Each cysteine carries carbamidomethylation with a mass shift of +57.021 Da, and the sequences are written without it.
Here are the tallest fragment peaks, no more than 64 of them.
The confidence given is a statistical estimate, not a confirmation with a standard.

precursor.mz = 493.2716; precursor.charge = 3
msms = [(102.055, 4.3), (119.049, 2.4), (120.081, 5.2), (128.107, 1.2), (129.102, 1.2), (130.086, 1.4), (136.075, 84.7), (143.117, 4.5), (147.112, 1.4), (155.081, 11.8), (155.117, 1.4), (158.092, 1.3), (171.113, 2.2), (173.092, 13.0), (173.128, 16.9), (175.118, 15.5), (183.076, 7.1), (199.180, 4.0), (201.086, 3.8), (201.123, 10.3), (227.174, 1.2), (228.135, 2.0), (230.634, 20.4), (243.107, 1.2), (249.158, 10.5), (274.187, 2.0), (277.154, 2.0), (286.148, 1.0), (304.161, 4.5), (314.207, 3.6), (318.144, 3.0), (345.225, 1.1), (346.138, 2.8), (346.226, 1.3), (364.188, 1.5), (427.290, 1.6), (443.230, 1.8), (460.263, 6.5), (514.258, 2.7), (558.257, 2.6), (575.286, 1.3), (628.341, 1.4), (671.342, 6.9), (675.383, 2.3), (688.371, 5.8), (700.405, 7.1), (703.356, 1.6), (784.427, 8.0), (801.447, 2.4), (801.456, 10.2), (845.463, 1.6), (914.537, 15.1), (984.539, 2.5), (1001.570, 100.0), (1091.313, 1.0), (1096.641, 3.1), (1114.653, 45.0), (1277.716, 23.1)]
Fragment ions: 1001.570 (y8) | 136.075 (imm(Y)) | 1114.653 (y9) | 1277.716 (y10) | 230.634 (y3++) | 173.128 (internal LS-CO) | 175.118 (y1) | 914.537 (y7) | 173.092 (a2) | 249.158 (internal YL-CO) | 201.123 (internal LS) | 801.456 (y6) | 784.427 (y6-NH3) | 183.076 (b2-H2O) | 671.342 (y5-NH3) | 460.263 (y3) | 688.371 (y5) | 304.161 (y2) | 102.055 (a1) | 199.180 (internal IL-CO) | 201.086 (b2) | 314.207 (internal LSI) | 1096.641 (y9-H2O) | 346.138 (b3-H2O) | 514.258 (internal LDRE) | 558.257 (y4-NH3) | 984.539 (y8-NH3) | 277.154 (internal YL) | 443.230 (y3-NH3) | 427.290 (internal LSIL) | 364.188 (internal YLS) | 575.286 (y4) | 158.092 (y1-NH3) | 227.174 (internal IL) | 286.148 (y2-H2O)
Potential peptides:
* EAYLSILLDRER [99%]
Mods: none
Intensity explained: 88%
Backbone bonds with an ion: 10 of 11
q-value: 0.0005
From protein: Succinate--CoA ligase [ADP-forming] subunit beta, mitochondrial (DASC09_016000, A0AAV5QIG4)
Position in protein: 138-149
Neutral mass: 1476.793 Da
Residues whose order the peaks leave open: E1-A2

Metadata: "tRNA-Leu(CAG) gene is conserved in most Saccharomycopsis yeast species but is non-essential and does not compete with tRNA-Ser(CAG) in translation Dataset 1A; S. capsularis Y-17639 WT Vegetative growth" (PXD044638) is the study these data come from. Sample organism: Saccharomycopsis capsularis. Recorded for this sample: strain: NRRL Y-17639; genotype: wild type; material: cells; medium: YPD agar; time: vegetative growth, 3 days. Digestion protease: trypsin. The experiment used Q Exactive as its mass spectrometer. Peaks come from MaxQuant's processed lists, in which most multiply charged fragments are given as 1+.